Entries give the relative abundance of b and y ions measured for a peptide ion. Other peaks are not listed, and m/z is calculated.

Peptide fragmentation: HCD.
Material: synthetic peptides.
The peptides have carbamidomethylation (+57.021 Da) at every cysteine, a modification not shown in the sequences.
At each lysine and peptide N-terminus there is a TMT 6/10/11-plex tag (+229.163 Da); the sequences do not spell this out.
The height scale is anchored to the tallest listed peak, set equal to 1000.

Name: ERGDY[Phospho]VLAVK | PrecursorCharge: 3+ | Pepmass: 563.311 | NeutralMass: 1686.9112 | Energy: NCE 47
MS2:
258.161 80 <b2^2>; 286.671 30 <b3^2>; 344.185 1000 <b4^2>; 359.213 50 <b1>; 376.276 420 <y1>
465.700 380 <b5^2>; 475.344 290 <y2>; 515.234 180 <b6^2>; 515.314 20 <b2>; 546.381 270 <y3>
571.776 60 <b7^2>; 607.294 20 <b8^2>; 659.465 110 <y4>; 687.362 110 <b4>; 758.534 20 <y5>
930.392 40 <b5>; 1029.460 20 <b6>; 1142.544 20 <b7>
END

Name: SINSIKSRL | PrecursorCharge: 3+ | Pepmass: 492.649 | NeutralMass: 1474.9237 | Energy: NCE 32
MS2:
132.102 59 <y1>; 317.202 118 <b1>; 375.235 59 <y3>; 423.292 59 <y5^2>; 430.286 176 <b2>
466.808 59 <y6^2>; 523.830 176 <y7^2>; 544.329 294 <b3>; 551.355 1000 <b6^2>; 580.372 235 <y8^2>
594.871 294 <b7^2>; 631.361 412 <b4>
END

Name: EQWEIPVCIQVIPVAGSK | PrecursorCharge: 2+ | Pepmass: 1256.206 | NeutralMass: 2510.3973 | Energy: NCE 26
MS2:
359.213 40 <b1>; 376.276 60 <y1>; 463.308 30 <y2>; 487.271 50 <b2>; 520.329 110 <y3>
591.366 110 <y4>; 673.351 60 <b3>; 787.488 950 <y6>; 798.971 20 <y13^2>; 802.393 270 <b4>
900.572 140 <y7>; 915.477 1000 <b5>; 999.640 50 <y8>; 1111.599 80 <b7>; 1127.699 80 <y9>
1240.783 30 <y10>; 1271.629 30 <b8>; 1384.713 40 <b9>; 1400.813 70 <y11>; 1512.772 30 <b10>
1596.934 250 <y13>; 1611.840 30 <b11>; 1710.019 30 <y14>; 1724.924 100 <b12>
END

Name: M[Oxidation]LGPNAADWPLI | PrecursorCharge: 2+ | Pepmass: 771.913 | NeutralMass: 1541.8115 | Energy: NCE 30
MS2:
245.186 140 <y2>; 342.239 1000 <y3>; 377.206 70 <b1>; 490.290 70 <b2>; 528.318 120 <y4>
547.311 130 <b3>; 758.407 110 <b5>; 829.444 150 <b6>; 900.481 160 <b7>; 1015.508 940 <b8>
1201.587 460 <b9>
END

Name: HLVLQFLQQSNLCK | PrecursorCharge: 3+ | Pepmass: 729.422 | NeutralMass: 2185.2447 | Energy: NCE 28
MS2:
290.194 30 <b3^2>; 325.199 30 <y3^2>; 346.736 50 <b4^2>; 367.229 40 <b1>; 376.276 290 <y1>
382.220 10 <y4^2>; 410.766 860 <b5^2>; 425.736 30 <y5^2>; 480.313 80 <b2>; 484.300 1000 <b6^2>
489.766 90 <y6^2>; 536.306 950 <y2>; 540.842 290 <b7^2>; 553.795 70 <y7^2>; 579.382 240 <b3>
604.871 380 <b8^2>; 610.337 40 <y8^2>; 649.390 320 <y3>; 668.901 320 <b9^2>; 683.871 10 <y9^2>
692.466 210 <b4>; 712.417 190 <b10^2>; 747.900 10 <y10^2>; 763.433 360 <y4>; 769.438 130 <b11^2>
820.524 350 <b5>; 825.980 330 <b12^2>; 850.465 570 <y5>; 905.995 10 <b13^2>; 967.593 280 <b6>
978.524 290 <y6>; 1080.677 270 <b7>; 1106.583 190 <y7>; 1208.735 160 <b8>; 1219.667 30 <y8>
1336.794 40 <b9>; 1366.735 20 <y9>
END

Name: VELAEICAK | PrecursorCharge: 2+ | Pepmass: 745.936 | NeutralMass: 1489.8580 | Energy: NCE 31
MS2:
329.239 830 <b1>; 376.276 550 <y1>; 447.313 340 <y2>; 458.281 980 <b2>; 571.365 650 <b3>
607.344 810 <y3>; 642.402 570 <b4>; 720.428 650 <y4>; 771.445 1000 <b5>; 849.470 550 <y5>
884.529 550 <b6>; 920.507 770 <y6>; 1033.591 540 <y7>; 1044.560 270 <b7>; 1115.597 230 <b8>
1162.634 820 <y8>
END

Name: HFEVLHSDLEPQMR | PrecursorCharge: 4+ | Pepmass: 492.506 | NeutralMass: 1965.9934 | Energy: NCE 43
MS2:
175.119 460 <y1>; 184.118 80 <b1^2>; 257.652 70 <b2^2>; 266.139 120 <y4^2>; 306.159 250 <y2>
322.174 310 <b3^2>; 331.522 50 <b6^3>; 367.229 830 <b1>; 371.708 290 <b4^2>; 398.875 140 <b8^3>
428.250 80 <b5^2>; 434.218 330 <y3>; 496.779 110 <b6^2>; 514.298 130 <b2>; 531.271 1000 <y4>
540.295 50 <b7^2>; 597.809 320 <b8^2>; 643.340 670 <b3>; 660.313 70 <y5>; 742.409 660 <b4>
773.397 70 <y6>; 855.493 520 <b5>; 975.456 40 <y8>
END

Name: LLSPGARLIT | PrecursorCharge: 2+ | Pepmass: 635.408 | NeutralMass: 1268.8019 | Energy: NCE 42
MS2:
120.066 30 <y1>; 233.150 60 <y2>; 343.254 760 <b1>; 456.338 550 <b2>; 462.795 760 <b7^2>
502.335 60 <y4>; 519.337 140 <b8^2>; 543.370 1000 <b3>; 575.879 80 <b9^2>; 697.445 520 <b5>
727.446 350 <y7>; 768.482 320 <b6>; 814.478 370 <y8>; 927.562 480 <y9>
END

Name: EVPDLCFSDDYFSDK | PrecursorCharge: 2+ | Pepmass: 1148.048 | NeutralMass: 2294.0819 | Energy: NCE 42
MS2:
359.213 1000 <b1>; 376.276 320 <y1>; 458.281 230 <b2>; 491.303 40 <y2>; 578.335 70 <y3>
670.361 130 <b4>; 725.403 40 <y4>; 783.445 20 <b5>; 888.466 40 <y5>; 943.476 10 <b6>
1003.493 20 <y6>
END

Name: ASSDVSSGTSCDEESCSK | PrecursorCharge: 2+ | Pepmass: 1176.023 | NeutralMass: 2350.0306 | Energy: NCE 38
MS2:
301.207 220 <b1>; 376.276 180 <y1>; 388.239 150 <b2>; 463.308 170 <y2>; 475.271 80 <b3>
590.298 1000 <b4>; 623.338 160 <y3>; 689.367 240 <b5>; 710.370 270 <y4>; 776.399 150 <b6>
839.413 120 <y5>; 863.431 80 <b7>; 920.452 60 <b8>; 968.456 210 <y6>; 1021.500 60 <b9>
1083.483 50 <y7>; 1108.532 30 <b10>; 1243.513 40 <y8>; 1330.545 70 <y9>; 1383.590 70 <b12>
1431.593 20 <y10>; 1488.614 30 <y11>; 1512.632 20 <b13>; 1575.646 40 <y12>; 1662.678 40 <y13>
1728.707 10 <b15>; 1761.747 30 <y14>
END

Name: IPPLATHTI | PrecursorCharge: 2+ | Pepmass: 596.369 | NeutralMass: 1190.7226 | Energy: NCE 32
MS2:
132.102 20 <y1>; 233.150 100 <y2>; 343.254 900 <b1>; 370.208 270 <y3>; 425.245 30 <y8^2>
440.307 60 <b2>; 480.297 630 <b7^2>; 530.821 920 <b8^2>; 542.293 30 <y5>; 650.444 200 <b4>
721.481 460 <b5>; 752.430 30 <y7>; 822.529 1000 <b6>; 849.483 420 <y8>; 959.588 30 <b7>
END